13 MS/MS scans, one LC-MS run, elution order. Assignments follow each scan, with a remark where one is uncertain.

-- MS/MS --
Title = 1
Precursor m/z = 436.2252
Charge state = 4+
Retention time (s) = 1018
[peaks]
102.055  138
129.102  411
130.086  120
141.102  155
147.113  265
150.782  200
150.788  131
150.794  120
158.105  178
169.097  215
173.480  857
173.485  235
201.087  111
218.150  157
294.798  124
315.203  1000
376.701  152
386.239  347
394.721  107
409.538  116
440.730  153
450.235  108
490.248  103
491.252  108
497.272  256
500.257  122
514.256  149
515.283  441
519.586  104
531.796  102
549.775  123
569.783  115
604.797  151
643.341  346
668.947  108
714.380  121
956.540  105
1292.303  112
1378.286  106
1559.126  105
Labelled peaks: 147.113 y1, 218.150 y2, 386.239 y4, 643.341 y7, 201.087 b2, 129.102 y1-H2O, 130.086 y1-NH3, 102.055 a1
Match: EADQLLAATWADAPAAK (0.85); else KDEKPATQEAGAEAPAK with an M+1 precursor (0.05); else EADQLLAATWADAAPAK (0.05)
PTMs: none | Formula: C77H120N20O26 | Monoisotopic mass: 1740.8683 Da | Backbone bonds with an ion: 5 of 16 | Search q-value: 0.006

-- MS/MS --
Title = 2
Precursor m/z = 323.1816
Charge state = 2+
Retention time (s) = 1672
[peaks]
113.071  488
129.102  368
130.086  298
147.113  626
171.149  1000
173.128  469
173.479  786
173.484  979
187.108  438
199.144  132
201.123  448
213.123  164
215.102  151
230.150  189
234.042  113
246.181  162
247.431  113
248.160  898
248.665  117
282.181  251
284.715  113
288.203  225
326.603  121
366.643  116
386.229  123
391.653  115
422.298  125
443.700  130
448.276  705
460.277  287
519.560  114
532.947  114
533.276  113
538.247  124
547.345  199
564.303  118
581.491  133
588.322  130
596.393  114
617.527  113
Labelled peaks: nothing assigned
Match: no peptide assigned

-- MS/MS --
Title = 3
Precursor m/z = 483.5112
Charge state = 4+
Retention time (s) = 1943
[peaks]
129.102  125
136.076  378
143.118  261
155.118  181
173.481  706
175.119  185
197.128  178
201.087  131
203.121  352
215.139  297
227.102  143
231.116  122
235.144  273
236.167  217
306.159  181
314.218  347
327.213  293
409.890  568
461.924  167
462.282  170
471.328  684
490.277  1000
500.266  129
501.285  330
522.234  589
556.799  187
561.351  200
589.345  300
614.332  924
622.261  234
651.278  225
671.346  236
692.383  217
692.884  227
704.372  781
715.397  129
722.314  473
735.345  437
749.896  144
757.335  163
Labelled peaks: nothing assigned
Match: no peptide assigned

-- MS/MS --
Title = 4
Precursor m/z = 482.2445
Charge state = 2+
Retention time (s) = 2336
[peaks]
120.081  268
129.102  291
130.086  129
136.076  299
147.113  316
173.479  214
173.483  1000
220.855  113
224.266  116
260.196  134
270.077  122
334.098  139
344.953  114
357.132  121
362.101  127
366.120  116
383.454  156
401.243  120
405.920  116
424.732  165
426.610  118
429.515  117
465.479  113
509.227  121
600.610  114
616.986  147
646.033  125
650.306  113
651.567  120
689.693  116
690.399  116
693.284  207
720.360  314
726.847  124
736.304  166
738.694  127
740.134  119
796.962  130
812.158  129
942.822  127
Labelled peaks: 147.113 y1, 736.304 y6, 129.102 y1-H2O, 130.086 y1-NH3
Match: KVMEDVDK (0.45)

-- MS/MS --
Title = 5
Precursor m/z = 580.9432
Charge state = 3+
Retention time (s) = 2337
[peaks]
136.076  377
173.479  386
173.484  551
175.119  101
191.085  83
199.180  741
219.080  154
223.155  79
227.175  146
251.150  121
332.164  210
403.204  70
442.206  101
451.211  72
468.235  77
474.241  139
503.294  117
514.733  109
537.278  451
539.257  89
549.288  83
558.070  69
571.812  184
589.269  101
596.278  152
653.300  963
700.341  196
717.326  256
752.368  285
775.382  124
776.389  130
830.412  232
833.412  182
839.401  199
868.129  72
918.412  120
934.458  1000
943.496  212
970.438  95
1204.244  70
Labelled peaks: nothing assigned
Match: unassigned
Seems to contain ions of: M(+15.99)ALLQDANNR/2 at m/z 581.29, with 175.119 y1, 219.080 b2, 332.164 b3, 403.204 y3, 474.241 y4, 589.269 y5, 717.326 y6, 830.412 y7, 943.496 y8

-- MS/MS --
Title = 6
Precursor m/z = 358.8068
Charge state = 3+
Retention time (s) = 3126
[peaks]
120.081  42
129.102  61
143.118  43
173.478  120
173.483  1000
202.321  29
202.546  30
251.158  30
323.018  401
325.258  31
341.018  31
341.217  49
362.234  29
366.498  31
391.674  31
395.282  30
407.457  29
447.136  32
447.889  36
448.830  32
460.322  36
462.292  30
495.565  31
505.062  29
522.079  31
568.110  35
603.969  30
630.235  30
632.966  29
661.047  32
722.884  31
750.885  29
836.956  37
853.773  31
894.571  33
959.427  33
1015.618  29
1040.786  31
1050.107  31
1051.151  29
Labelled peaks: nothing assigned
Match: unidentified

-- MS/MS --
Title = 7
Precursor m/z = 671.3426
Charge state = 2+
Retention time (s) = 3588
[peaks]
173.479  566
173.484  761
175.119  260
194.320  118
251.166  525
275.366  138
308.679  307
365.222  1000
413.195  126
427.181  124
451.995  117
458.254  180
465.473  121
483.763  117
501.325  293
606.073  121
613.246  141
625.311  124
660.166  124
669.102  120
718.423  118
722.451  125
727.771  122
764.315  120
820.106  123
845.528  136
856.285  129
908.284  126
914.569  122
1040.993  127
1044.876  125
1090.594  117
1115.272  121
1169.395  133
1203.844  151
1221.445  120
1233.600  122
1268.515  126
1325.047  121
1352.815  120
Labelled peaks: nothing assigned
Match: unidentified

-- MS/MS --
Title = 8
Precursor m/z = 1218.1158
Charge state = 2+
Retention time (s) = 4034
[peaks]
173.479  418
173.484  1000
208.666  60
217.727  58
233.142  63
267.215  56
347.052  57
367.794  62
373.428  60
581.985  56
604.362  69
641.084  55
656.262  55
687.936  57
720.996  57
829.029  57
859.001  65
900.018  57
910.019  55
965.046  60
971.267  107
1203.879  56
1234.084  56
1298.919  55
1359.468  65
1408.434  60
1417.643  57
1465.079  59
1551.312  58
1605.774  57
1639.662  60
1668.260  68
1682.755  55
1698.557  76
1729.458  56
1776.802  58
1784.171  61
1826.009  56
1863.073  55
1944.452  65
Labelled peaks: nothing assigned
Match: unidentified

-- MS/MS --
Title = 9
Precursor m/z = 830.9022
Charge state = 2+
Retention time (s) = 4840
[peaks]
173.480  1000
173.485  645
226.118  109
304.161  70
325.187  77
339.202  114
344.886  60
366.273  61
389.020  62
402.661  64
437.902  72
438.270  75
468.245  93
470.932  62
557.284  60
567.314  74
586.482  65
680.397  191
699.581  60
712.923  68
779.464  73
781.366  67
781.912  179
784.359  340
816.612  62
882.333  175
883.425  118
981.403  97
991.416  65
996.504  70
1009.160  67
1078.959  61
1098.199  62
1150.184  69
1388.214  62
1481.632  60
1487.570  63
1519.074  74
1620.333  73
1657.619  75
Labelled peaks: nothing assigned
Match: not identified

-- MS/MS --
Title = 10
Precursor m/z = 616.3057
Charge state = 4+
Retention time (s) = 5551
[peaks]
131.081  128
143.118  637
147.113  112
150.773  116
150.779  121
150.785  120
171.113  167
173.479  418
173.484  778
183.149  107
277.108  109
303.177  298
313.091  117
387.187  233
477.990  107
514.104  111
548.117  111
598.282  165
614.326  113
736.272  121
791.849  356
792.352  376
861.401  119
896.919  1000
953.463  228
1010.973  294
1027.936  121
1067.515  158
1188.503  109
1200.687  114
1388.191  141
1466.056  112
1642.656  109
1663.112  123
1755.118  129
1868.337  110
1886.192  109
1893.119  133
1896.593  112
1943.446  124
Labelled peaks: nothing assigned
Match: no peptide assigned

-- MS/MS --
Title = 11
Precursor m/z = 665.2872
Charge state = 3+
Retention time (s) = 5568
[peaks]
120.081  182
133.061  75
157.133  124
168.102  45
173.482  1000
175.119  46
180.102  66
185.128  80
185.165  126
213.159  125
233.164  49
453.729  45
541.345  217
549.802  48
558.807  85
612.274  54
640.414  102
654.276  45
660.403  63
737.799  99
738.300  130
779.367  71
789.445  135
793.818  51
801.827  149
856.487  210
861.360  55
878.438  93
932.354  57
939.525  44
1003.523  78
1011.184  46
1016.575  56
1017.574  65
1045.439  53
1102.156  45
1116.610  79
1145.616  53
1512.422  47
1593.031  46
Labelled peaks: nothing assigned
Match: unassigned
Seems to contain ions of: LVLM(+15.99)TDVPGVLR/2 at m/z 664.88, with 175.119 y1, 213.159 b2, 541.345 y5, 640.414 y6, 856.487 y8, 1003.523 y9, 1116.610 y10

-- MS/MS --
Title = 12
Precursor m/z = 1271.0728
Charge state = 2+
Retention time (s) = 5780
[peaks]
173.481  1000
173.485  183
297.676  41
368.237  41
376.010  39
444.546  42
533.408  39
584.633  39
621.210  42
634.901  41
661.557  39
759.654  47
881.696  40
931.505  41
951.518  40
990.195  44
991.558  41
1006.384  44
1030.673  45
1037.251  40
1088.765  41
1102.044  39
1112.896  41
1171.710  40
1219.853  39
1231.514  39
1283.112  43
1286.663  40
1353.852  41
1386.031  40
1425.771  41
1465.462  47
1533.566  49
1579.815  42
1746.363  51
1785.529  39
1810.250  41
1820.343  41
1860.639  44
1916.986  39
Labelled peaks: nothing assigned
Match: not identified

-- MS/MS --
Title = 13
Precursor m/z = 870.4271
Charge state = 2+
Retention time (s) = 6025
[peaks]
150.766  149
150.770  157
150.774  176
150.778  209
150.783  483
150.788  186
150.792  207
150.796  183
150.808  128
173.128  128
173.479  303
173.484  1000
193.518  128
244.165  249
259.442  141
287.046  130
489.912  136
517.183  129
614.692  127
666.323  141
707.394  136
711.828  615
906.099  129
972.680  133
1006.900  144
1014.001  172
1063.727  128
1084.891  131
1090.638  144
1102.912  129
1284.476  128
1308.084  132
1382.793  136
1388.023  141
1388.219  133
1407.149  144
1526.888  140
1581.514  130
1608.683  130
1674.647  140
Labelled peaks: nothing assigned
Match: unassigned

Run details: Source organism: Chlamydomonas reinhardtii. The digestion used trypsin. The mass spectrometer used was Orbitrap Fusion, with HCD as the fragmentation method.